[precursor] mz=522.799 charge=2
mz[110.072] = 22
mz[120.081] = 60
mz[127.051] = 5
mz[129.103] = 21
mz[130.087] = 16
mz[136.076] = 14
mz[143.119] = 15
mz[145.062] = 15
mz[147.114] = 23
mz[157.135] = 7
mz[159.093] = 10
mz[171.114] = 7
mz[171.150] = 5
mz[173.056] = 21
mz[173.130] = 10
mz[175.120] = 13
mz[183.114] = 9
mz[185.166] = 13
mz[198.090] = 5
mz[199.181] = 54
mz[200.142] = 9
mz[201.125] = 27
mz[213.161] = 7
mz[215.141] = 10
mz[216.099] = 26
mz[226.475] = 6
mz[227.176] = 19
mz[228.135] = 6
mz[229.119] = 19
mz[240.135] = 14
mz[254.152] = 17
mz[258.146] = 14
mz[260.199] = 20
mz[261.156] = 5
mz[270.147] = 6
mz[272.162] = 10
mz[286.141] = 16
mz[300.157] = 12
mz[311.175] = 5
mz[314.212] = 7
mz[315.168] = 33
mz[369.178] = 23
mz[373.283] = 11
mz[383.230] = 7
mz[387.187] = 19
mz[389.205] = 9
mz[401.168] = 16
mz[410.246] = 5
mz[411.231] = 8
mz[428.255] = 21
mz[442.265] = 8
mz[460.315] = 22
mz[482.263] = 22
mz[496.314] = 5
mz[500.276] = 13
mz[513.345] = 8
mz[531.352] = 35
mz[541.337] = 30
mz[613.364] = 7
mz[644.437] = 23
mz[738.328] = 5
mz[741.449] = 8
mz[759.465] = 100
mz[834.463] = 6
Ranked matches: {"N(+0.98)GIDIASLLK": 0.50, "N(+0.98)GLDIASLLK": 0.50}
Mass alone cannot separate the I and L versions.
Fragment matches for the leading candidate:
m/z 129.103: y1-H2O
m/z 130.087: y1-NH3
m/z 145.062: a2
m/z 147.114: y1
m/z 173.056: b2
m/z 254.152: int(IAS-H2O)
m/z 258.146: a3
m/z 260.199: y2
m/z 272.162: int(IAS)
m/z 286.141: b3
m/z 300.157: int(DIA)
m/z 314.212: y6-NH3²⁺
m/z 373.283: y3
m/z 387.187: int(DIAS)
m/z 401.168: b4
m/z 460.315: y4
m/z 513.345: y5-H2O
m/z 531.352: y5
m/z 644.437: y6
m/z 741.449: y7-H2O
m/z 759.465: y7

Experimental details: Enzymatic digestion was performed using trypsin. For these spectra the fragmentation method was HCD.